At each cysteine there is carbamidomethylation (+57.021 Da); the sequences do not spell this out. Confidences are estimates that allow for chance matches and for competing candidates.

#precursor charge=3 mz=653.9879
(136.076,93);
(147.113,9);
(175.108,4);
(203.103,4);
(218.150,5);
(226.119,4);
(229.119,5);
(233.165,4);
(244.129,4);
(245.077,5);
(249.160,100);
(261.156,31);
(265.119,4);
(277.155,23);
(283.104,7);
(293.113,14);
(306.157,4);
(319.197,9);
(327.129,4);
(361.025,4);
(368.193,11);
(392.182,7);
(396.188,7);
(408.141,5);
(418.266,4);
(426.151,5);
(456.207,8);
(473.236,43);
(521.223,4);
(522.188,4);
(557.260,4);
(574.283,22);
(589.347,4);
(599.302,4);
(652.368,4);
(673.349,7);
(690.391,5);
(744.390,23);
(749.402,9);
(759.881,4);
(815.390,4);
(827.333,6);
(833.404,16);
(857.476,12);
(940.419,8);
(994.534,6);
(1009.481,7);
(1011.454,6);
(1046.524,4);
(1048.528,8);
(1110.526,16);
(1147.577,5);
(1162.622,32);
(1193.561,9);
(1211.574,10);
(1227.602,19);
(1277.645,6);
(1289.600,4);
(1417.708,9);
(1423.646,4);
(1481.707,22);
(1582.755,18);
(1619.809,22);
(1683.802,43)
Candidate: YITTGM(ox)DPAHIAVTPDNK
Probability correct: 99%
PTMs: oxidation on M6 | Monoisotopic mass: 1958.9408 Da | Mass error: +0.6 ppm | Matched intensity: 70% | Cleavages seen: 13 of 17 | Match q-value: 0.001 | Taxon: Candidatus Nitrosocaldus | Neutral mass: 1958.942 Da | Peptide ends: one end was not made by the enzyme
Fragment ions:
136.076  immonium Y
147.113  y1
175.108  TT-CO internal
203.103  TT internal
244.129  y2-NH3
249.160  a2
261.156  y2
277.155  b2
306.157  PAH internal
327.129  PDN internal
456.207  y4-NH3
473.236  y4
557.260  y5-NH3
574.283  y5
589.347  PAHIAV internal
673.349  y6
744.390  y7
833.404  y16-H2O^2
857.476  y8
994.534  y9
1162.622  y11
1277.645  y12
1417.708  y14-CH4SO
1481.707  y14
1582.755  y15
1619.809  y16-CH4SO
1683.802  y16

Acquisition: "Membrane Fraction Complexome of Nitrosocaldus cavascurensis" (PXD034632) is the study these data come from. The biological source of the sample is Candidatus Nitrosocaldus cavascurensis. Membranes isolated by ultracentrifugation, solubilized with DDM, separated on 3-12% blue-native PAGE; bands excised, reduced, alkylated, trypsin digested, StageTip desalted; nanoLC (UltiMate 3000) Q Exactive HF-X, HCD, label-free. The sample: material: cell membrane fraction; medium: freshwater medium with 1 mM ammonium chloride and 1 mM pyruvate; setting: bioreactor batch culture at 68 °C, pH 7.0; extract: n-dodecyl-beta-D-maltoside solubilized membrane proteins, blue-native PAGE gel bands. Digestion of the proteins employed trypsin. The peak lists were processed by MaxQuant, which moves fragments of known charge to their 1+ m/z.